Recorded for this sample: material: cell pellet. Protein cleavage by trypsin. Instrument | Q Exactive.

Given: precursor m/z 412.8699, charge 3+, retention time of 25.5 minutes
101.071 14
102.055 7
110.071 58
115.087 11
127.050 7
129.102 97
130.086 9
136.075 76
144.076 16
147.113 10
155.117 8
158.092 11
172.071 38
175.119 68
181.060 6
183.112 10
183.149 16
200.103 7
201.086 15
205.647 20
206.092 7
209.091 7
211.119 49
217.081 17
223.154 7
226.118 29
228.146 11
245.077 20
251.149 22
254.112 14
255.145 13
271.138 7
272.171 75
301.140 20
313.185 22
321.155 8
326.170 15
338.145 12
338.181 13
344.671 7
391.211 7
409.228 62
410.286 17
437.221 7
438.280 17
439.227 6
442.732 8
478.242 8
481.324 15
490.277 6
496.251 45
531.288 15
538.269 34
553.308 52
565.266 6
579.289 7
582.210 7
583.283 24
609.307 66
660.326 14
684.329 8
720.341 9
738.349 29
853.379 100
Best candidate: INGVDEAEHPR, 99%
Elemental formula: C51H81N17O19
Precursor error: -1.3 ppm
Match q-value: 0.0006
Protein match: Phosphoribosyltransferase domain-containing protein (HMPREF9195_00348, A0AA87TFJ7)
Position in protein: 313-323
Measured neutral mass: 1235.588 Da
Stretches of unproven order: I1-V4
Peaks accounted for: 102.06 immonium E; 110.07 immonium H; 158.09 y1-NH3; 175.12 y1; 255.15 y2-NH3; 271.14 int. NGV; 272.17 y2; 338.15 int. AEH; 409.23 y3; 538.27 y4; 609.31 y5; 720.34 y6-H2O; 738.35 y6; 853.38 y7
Another precursor seems to contribute: ARPIDTSGTYR (3+, m/z 412.88): 228.15 b2; 338.18 y2; 438.28 b4; 439.23 y3; 496.25 y4; 553.31 b5; 583.28 y5; 684.33 y6